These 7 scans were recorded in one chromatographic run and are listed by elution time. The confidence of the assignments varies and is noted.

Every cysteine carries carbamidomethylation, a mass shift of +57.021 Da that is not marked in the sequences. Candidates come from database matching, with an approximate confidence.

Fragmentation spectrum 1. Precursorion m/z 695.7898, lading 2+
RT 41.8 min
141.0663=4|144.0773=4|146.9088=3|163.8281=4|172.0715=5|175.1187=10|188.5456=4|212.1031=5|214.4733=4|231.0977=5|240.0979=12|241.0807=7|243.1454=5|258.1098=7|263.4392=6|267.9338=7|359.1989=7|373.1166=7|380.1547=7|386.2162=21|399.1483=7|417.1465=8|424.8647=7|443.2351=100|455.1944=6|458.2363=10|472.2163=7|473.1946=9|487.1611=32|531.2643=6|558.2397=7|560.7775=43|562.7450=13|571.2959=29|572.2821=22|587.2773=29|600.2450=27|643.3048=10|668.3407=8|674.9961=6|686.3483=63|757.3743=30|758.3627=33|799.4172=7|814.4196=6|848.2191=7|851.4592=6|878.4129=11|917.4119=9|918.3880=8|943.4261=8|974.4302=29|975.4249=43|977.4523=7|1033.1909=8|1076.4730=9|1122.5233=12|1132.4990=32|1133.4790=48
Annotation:
| m/z | ion |
|---|---|
| 175.1187 | y1 +R |
| 386.2162 | y3 +PN |
| 443.2351 | y4 +G |
| 572.2821 | y5 +Q(deam) |
| 758.3627 | y6 +W |
| 918.3880 | y7 +C |
| 975.4249 | y8 +G |
| 1076.4730 | y9 +T |
| 1133.4790 | y10 +G |
| 258.1098 | b2 +EQ |
| 473.1946 | b5 +GTG |
| 558.2397 | y10-H2O++ |
| 240.0979 | b2-H2O |
| 241.0807 | b2-NH3 |
| 399.1483 | b4-NH3 |
| 455.1944 | b5-H2O |
Peptide matches:
#1 EQGTGCWQ(deam)GPNR, probability 90%

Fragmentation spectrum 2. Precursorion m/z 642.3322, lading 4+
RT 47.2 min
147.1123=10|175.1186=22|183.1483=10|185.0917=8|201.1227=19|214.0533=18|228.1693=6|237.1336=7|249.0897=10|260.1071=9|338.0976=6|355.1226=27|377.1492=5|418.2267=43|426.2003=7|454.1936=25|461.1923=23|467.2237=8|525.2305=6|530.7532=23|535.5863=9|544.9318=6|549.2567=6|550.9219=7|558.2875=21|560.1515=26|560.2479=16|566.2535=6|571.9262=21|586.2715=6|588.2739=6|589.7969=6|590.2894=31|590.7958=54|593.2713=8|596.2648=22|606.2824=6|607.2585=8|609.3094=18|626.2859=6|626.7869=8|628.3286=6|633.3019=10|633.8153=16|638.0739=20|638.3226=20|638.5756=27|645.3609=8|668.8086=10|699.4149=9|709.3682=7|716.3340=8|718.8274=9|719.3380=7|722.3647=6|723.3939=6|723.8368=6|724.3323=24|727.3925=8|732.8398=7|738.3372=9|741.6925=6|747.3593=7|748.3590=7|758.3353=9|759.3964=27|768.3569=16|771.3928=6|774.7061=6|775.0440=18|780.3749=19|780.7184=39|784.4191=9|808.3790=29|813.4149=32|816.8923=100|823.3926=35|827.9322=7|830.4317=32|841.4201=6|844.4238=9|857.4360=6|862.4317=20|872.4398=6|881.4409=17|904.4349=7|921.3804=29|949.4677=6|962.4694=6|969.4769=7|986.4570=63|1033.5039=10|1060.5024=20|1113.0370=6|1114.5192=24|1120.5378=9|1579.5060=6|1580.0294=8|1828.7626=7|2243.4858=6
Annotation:
| m/z | ion |
|---|---|
| 175.1186 | y1 +R |
| 467.2237 | y3 +YE |
| 596.2648 | y4 +E |
| 823.3926 | y6 +NI |
| 986.4570 | y7 +Y |
| 1114.5192 | y8 +Q |
| 626.2859 | y9++ +H |
| 718.8274 | y11++ +AN |
| 768.3569 | y12++ +V |
| 816.8923 | y13++ +P |
| 544.9318 | y13+++ |
| 962.4694 | y15++ +YK |
| 1120.5378 | y18++ +TTN |
| 747.3593 | y18+++ |
| 780.3749 | y19+++ +V |
| 813.4149 | y20+++ +V |
| 228.1693 | b2 +KV |
| 549.2567 | y8-NH3++ |
| 808.3790 | y13-NH3++ |
| 872.4398 | y14-NH3++ |
| 638.0739 | parent-NH3++++ |
| 626.7869 | y9++ M+1 |
| 638.3226 | parent-NH3++++ M+1 |
| 638.5756 | parent-NH3++++ M+2 |
Peptide matches:
#1 KVVTTNYKPVANHQYNIEYER, probability 99%

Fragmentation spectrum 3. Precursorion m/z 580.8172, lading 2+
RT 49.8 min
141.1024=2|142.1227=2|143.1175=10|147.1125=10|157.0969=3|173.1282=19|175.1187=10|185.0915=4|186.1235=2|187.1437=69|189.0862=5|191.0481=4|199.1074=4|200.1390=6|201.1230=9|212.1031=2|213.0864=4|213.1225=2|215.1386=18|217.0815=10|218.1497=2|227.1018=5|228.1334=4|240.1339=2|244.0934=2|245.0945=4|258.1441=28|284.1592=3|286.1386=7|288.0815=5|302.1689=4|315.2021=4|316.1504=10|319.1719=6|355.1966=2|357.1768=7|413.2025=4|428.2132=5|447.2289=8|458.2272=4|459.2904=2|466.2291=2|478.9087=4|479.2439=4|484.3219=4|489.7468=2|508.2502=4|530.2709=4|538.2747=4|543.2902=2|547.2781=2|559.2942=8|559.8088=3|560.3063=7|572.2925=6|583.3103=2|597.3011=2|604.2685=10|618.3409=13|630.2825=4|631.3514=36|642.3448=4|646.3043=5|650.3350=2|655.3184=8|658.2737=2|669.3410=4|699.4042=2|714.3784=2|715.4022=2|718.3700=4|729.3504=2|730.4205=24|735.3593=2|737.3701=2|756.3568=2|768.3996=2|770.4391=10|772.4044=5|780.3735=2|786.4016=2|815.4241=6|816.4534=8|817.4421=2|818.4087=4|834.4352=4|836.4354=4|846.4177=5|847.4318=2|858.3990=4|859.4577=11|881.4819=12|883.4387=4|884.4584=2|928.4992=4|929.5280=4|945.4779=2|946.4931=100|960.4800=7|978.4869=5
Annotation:
| m/z | ion |
|---|---|
| 175.1187 | y1 +R |
| 319.1719 | y3 +SG |
| 447.2289 | y4 +Q |
| 631.3514 | y6 +AL |
| 730.4205 | y7 +V |
| 859.4577 | y8 +E |
| 946.4931 | y9 +S |
| 215.1386 | b2 +TI |
| 302.1689 | b3 +S |
| 543.2902 | y5-NH3 |
| 284.1592 | b3-H2O |
| 413.2025 | b4-H2O |
| 583.3103 | b6-H2O |
| 187.1437 | a2 |
| 173.1282 | internal-IS-CO |
| 189.0862 | internal-SE-CO |
| 201.1230 | internal-IS |
| 217.0815 | internal-SE |
| 316.1504 | internal-SEV |
Peptide matches:
#1 TISEVALQSGR, probability 99%

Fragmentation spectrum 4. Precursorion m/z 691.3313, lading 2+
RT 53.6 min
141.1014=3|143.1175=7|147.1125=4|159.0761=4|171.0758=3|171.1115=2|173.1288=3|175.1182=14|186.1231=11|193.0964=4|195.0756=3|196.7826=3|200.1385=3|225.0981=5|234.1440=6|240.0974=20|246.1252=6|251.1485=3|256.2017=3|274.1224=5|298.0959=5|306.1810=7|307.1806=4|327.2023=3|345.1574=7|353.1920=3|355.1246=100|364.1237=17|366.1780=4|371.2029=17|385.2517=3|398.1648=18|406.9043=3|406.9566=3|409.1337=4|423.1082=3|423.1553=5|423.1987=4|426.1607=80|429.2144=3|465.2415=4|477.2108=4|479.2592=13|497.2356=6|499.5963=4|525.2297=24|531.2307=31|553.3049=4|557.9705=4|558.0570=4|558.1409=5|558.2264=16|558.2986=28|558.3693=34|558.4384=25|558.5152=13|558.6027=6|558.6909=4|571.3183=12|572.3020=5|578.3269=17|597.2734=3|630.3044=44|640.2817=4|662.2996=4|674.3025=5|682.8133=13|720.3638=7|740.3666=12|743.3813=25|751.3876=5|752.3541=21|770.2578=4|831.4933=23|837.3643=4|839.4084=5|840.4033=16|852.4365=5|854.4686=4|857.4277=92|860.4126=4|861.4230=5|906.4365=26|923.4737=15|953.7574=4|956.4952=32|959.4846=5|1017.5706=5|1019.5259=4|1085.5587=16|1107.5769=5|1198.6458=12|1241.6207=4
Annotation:
| m/z | ion |
|---|---|
| 147.1125 | y1 +K |
| 234.1440 | y2 +S |
| 371.2029 | y3 +H |
| 531.2307 | y4 +C |
| 630.3044 | y5 +V |
| 743.3813 | y6 +I |
| 857.4277 | y7 +N |
| 429.2144 | y7++ |
| 956.4952 | y8 +V |
| 240.0974 | b2 +(pyro)-QQ |
| 355.1246 | b3 +D |
| 426.1607 | b4 +A |
| 525.2297 | b5 +V |
| 752.3541 | b7 +NI |
| 353.1920 | y3-H2O |
| 840.4033 | y7-NH3 |
| 409.1337 | b4-NH3 |
| 398.1648 | a4 |
| 497.2356 | a5 |
| 682.8133 | parent-NH3++ |
| 143.1175 | internal-AV-CO |
| 171.1115 | internal-AV |
| 225.0981 | internal-HS |
| 298.0959 | internal-CH |
| 327.2023 | internal-VNI |
Peptide matches:
#1 (pyro)-QQDAVNIVCHSK, probability 99%

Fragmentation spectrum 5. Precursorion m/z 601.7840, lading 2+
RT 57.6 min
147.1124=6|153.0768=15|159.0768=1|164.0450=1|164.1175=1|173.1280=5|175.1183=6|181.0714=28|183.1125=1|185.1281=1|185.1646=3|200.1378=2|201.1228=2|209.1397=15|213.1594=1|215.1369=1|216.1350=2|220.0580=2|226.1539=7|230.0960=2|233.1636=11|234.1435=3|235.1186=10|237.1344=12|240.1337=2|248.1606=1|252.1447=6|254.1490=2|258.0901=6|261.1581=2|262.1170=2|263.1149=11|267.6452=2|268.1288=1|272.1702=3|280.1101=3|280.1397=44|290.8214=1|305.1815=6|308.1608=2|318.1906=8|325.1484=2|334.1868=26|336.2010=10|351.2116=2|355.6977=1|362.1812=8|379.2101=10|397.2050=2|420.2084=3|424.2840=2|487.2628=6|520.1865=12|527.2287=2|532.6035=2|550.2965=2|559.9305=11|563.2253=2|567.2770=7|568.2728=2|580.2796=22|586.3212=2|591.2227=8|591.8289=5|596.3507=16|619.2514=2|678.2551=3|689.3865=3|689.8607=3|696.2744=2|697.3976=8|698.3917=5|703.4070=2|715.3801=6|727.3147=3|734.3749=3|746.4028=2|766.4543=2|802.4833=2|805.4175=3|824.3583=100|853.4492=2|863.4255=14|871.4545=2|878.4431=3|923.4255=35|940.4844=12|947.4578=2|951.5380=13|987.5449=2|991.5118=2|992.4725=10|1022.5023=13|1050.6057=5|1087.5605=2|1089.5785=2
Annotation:
| m/z | ion |
|---|---|
| 147.1124 | y1 +K |
| 234.1435 | y2 +S |
| 305.1815 | y3 +A |
| 420.2084 | y4 +D |
| 567.2770 | y5 +F |
| 824.3583 | y7 +PC |
| 923.4255 | y8 +V |
| 1022.5023 | y9 +V |
| 181.0714 | b1 +(carb)-H |
| 280.1397 | b2 +V |
| 379.2101 | b3 +V |
| 216.1350 | y2-H2O |
| 153.0768 | a1 |
| 252.1447 | a2 |
| 351.2116 | a3 |
| 159.0768 | internal-AS |
| 230.0960 | internal-PC-CO |
| 258.0901 | internal-PC |
| 520.1865 | internal-PCFD |
| 591.2227 | internal-PCFDA |
| 678.2551 | internal-PCFDAS |
Peptide matches:
#1 (carb)-HVVPCFDASK, probability 99%

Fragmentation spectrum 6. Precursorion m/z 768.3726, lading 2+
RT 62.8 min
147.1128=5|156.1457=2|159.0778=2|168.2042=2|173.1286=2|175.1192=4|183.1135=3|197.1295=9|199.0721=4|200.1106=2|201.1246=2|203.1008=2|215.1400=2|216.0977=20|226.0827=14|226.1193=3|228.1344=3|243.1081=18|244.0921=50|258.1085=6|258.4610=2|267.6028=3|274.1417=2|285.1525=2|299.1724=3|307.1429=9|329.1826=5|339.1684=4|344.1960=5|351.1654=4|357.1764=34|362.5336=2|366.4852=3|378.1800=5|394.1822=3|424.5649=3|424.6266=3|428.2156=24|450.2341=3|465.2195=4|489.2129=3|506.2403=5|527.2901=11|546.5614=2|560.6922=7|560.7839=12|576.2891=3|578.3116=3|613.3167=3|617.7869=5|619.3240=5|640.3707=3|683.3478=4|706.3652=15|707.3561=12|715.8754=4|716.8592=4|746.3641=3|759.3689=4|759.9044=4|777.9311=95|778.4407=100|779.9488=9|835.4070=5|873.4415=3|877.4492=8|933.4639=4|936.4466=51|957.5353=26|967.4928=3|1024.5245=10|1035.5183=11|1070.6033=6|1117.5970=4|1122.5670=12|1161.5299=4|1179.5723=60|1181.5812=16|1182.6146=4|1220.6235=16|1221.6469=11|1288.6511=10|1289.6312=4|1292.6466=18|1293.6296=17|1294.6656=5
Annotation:
| m/z | ion |
|---|---|
| 147.1128 | y1 +K |
| 307.1429 | y2 +C |
| 378.1800 | y3 +A |
| 506.2403 | y4 +Q |
| 619.3240 | y5 +I |
| 706.3652 | y6 +S |
| 835.4070 | y7 +E |
| 936.4466 | y8 +T |
| 1035.5183 | y9 +V |
| 1122.5670 | y10 +S |
| 1179.5723 | y11 +G |
| 1292.6466 | y12 +I |
| 244.0921 | b2 +N(deam)Q |
| 357.1764 | b3 +I |
| 489.2129 | y4-NH3 |
| 226.0827 | b2-H2O |
| 339.1684 | b3-H2O |
| 683.3478 | b7-H2O |
| 216.0977 | a2 |
| 329.1826 | a3 |
| 759.3689 | parent-H2O++ |
| 299.1724 | internal-QIG |
Peptide matches:
#1 N(deam)QIGSVTESIQACK, probability 45%
#2 NQ(deam)IGSVTESIQACK, probability 25%
#3 NQ(deam)IGSVTESLQACK, probability 25%

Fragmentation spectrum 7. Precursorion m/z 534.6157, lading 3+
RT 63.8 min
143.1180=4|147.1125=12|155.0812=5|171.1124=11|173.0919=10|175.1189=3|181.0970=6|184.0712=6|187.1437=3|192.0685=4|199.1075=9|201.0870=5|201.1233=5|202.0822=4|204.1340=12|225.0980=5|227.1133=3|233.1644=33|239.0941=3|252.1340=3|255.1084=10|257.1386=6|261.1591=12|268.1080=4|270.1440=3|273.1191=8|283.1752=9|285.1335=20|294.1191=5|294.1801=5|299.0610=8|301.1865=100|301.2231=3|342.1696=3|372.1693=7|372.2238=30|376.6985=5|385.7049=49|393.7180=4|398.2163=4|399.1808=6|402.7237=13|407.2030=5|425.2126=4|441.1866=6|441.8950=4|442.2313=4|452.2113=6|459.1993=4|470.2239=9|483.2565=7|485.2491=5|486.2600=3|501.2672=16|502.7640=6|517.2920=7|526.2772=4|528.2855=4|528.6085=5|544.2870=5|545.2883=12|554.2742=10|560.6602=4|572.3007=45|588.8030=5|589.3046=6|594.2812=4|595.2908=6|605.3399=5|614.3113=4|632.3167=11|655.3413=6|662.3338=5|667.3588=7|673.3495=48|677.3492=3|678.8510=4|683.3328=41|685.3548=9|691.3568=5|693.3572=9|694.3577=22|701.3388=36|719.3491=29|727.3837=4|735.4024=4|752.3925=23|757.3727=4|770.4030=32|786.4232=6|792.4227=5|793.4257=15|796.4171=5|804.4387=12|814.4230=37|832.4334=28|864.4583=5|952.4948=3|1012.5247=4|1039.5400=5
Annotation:
| m/z | ion |
|---|---|
| 147.1125 | y1 +K |
| 204.1340 | y2 +G |
| 301.1865 | y3 +P |
| 372.2238 | y4 +A |
| 501.2672 | y5 +E |
| 572.3007 | y6 +A |
| 673.3495 | y7 +T |
| 770.4030 | y8 +P |
| 385.7049 | y8++ |
| 261.1591 | b2 +FI |
| 545.2883 | b4 +FH |
| 632.3167 | b5 +S |
| 719.3491 | b6 +S |
| 832.4334 | b7 +L |
| 283.1752 | y3-H2O |
| 483.2565 | y5-H2O |
| 655.3413 | y7-H2O |
| 752.3925 | y8-H2O |
| 376.6985 | y8-H2O++ |
| 1039.5400 | y11-H2O |
| 588.8030 | y12-H2O++ |
| 662.3338 | y13-H2O++ |
| 614.3113 | b5-H2O |
| 701.3388 | b6-H2O |
| 814.4230 | b7-H2O |
| 1012.5247 | b9-H2O |
| 233.1644 | a2 |
| 517.2920 | a4 |
| 691.3568 | a6 |
| 804.4387 | a7 |
| 528.6085 | parent-H2O+++ |
| 155.0812 | internal-PG |
| 171.1124 | internal-PT-CO |
| 173.0919 | internal-TA |
| 181.0970 | internal-PT-H2O |
| 199.1075 | internal-PT |
| 201.0870 | internal-AE |
| 201.1233 | internal-SL |
| 225.0980 | internal-HS |
| 252.1340 | internal-PTA-H2O |
| 257.1386 | internal-FH-CO |
| 270.1440 | internal-PTA |
| 285.1335 | internal-FH |
| 398.2163 | internal-IFH |
| 425.2126 | internal-HSSL |
| 459.1993 | internal-FHSS |
| 470.2239 | internal-PTAEA |
| 485.2491 | internal-IFHS |
| 589.3046 | y12-H2O++ M+1 |
Peptide matches:
#1 FIFHSSLPTAEAPGK, probability 99%

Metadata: The sample was sourced from Homo sapiens. Experimental condition: strain: NB4; material: cells; medium: RPMI-1640; method: label-free nanoLC-MS/MS, Q Exactive, Top10 HCD. Fragment ions were generated by HCD.